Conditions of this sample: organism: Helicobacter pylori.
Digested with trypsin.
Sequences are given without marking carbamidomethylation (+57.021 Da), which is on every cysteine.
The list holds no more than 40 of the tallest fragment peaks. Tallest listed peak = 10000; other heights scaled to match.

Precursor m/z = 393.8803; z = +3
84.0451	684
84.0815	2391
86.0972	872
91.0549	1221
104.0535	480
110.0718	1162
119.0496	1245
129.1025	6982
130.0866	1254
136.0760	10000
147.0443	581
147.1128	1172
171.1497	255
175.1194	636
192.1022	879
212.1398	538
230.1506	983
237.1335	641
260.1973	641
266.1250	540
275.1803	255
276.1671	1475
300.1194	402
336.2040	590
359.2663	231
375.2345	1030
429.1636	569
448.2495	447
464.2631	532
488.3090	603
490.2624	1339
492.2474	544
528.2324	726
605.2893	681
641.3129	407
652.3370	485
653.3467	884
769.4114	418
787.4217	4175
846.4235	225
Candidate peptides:
#1 YTKPSDEVLK (99%)
Mods: none; Chemical formula: C53H86N12O18; Error: +0.6 ppm; Backbone bonds with an ion: 6 of 9; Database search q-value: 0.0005; Protein: Peptide methionine sulfoxide reductase MsrA/MsrB (msrAB, O25011); Position in protein: 201-210; Taxon: Helicobacter pylori; Neutral mass: 1178.619 Da
What each peak is: imm. E-H2O (84.0451); imm. K-NH3 (84.0815); imm. L/I (86.0972); y1-H2O+ (129.1025); y1-NH3+ (130.0866); imm. Y (136.0760); y1+ (147.1128); TK-H2O internal (212.1398); TK internal (230.1506); y2+ (260.1973); PSD internal (300.1194); y3+ (359.2663); PSDE internal (429.1636); y4+ (488.3090); b4+ (490.2624); PSDEV internal (528.2324); PSDEVL internal (641.3129); y7-H2O+ (769.4114); y7+ (787.4217)